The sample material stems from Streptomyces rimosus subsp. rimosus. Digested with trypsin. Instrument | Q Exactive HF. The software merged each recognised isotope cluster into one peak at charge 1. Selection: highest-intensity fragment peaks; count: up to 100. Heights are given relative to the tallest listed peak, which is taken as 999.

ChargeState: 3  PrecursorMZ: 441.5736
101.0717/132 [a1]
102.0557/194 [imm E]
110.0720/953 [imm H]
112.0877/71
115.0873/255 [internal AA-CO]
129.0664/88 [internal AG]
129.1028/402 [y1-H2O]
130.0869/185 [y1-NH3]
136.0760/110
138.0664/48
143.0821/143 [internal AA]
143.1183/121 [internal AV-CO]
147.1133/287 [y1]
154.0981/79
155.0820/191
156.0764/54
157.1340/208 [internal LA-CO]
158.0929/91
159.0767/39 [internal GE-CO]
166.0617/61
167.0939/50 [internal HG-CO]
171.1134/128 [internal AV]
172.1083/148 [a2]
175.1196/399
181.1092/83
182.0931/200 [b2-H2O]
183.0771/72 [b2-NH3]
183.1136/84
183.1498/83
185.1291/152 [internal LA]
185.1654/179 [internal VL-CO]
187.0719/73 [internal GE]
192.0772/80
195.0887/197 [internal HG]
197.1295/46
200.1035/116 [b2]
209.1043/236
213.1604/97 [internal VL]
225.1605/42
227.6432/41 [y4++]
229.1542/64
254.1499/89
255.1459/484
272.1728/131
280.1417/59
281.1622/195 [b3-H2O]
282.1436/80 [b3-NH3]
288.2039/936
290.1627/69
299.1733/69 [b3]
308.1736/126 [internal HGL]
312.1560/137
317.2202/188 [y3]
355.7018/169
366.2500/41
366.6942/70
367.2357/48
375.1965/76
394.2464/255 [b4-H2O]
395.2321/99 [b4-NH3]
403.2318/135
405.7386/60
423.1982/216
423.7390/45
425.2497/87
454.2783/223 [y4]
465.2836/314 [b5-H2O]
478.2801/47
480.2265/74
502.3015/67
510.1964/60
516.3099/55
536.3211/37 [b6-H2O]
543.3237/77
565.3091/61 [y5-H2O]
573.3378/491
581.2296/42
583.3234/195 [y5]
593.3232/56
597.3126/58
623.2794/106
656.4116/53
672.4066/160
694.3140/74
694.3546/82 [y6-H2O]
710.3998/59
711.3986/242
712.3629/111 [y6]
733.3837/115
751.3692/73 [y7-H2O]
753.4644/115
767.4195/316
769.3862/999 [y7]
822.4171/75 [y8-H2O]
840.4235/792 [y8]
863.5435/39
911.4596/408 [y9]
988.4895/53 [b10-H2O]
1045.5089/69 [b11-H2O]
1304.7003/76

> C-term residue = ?
Lysine (K).

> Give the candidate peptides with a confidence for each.
* QAVLAAGEEHGLK	99%

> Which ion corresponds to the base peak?
You are looking at y7 at m/z 769.3862, which corresponds to the last 7 residues (GEEHGLK), charge 1+.

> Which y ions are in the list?
y1, y3, y4, y5, y6, y7, y8 and y9.

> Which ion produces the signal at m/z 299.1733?
The m/z 299.1733 peak is b3, meaning the first 3 residues (QAV), charge 1+.